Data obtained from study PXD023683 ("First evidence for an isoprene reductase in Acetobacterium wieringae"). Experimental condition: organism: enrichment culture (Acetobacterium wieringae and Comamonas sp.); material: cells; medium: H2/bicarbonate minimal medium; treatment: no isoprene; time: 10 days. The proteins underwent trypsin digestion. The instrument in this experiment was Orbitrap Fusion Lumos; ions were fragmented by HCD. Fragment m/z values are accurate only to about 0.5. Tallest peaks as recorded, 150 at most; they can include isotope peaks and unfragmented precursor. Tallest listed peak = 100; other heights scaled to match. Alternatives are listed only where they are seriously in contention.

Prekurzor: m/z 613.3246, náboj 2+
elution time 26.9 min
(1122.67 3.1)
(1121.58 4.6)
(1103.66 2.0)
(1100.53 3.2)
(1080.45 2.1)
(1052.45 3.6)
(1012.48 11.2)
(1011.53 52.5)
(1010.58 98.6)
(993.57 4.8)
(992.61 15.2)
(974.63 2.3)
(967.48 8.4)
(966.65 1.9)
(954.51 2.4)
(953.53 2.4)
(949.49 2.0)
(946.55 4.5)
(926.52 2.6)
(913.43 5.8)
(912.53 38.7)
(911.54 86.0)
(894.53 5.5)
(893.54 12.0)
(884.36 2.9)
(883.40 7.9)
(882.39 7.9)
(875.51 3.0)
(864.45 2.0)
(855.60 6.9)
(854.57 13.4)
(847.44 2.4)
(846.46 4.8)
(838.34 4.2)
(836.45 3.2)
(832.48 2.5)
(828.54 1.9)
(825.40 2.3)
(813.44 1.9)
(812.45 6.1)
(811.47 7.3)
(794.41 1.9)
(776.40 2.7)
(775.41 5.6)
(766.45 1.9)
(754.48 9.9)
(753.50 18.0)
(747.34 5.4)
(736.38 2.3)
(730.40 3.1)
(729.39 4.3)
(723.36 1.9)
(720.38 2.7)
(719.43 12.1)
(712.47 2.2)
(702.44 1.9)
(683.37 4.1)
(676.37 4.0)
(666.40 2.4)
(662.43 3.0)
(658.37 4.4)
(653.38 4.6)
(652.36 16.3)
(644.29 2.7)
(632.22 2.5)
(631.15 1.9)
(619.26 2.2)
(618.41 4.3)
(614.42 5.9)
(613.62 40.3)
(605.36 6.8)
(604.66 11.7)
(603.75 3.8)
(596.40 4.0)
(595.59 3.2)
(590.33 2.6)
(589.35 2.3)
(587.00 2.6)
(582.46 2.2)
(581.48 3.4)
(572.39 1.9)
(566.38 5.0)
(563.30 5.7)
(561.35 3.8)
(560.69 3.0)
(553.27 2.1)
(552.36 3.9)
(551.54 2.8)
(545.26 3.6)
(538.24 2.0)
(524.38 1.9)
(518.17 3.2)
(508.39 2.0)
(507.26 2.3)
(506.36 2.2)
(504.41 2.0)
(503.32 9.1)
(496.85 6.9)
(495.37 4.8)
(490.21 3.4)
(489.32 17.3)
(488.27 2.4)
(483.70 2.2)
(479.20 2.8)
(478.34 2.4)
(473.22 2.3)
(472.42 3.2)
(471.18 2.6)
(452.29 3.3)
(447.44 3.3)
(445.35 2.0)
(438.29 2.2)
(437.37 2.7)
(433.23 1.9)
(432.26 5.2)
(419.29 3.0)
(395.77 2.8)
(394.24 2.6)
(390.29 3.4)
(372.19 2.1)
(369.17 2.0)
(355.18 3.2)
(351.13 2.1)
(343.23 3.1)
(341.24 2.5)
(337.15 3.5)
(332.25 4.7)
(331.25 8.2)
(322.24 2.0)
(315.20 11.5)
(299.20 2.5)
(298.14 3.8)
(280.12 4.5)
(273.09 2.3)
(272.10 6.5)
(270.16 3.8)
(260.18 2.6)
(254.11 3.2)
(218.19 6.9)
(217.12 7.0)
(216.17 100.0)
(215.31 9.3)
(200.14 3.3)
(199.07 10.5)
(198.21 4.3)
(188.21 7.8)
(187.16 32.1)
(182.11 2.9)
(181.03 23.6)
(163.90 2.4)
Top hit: SQVGTTYGTLAK
Certainty: 0.99
Modified residues: none | Elemental formula: C53H88N14O19 | Calculated mass: 1224.6350 Da | Intensity explained: 54% | Bond coverage: 9 of 11 | Observed mass: 1224.635 Da | Order not fixed by the main ion series: S1-Q2, A11-K12
Fragment ions: b2 at 216.17, y10 at 1010.58, y9 at 911.54, y10 M+1 at 1011.53, y9 M+1 at 912.53, y7 at 753.50, y5 at 489.32, y6 at 652.36, y10-H2O at 992.61, y8 at 854.57, b7-H2O at 719.43, y9-H2O at 893.54, p-H2O(2+) at 604.66, b3 at 315.20, b2-NH3 at 199.07, y7 M+1 at 754.48, y3 at 331.25, y2 at 218.19, y8 M+1 at 855.60, y4 at 432.26, y6 M+1 at 653.38, y11-NH3 at 1121.58, b2-H2O at 198.21, b3-NH3 at 298.14, y5 M+1 at 490.21, b4-NH3 at 355.18, y8-H2O at 836.45, y11-NH3 M+1 at 1122.67, y7-NH3 at 736.38, b4 at 372.19, y4 M+1 at 433.23, b8 at 794.41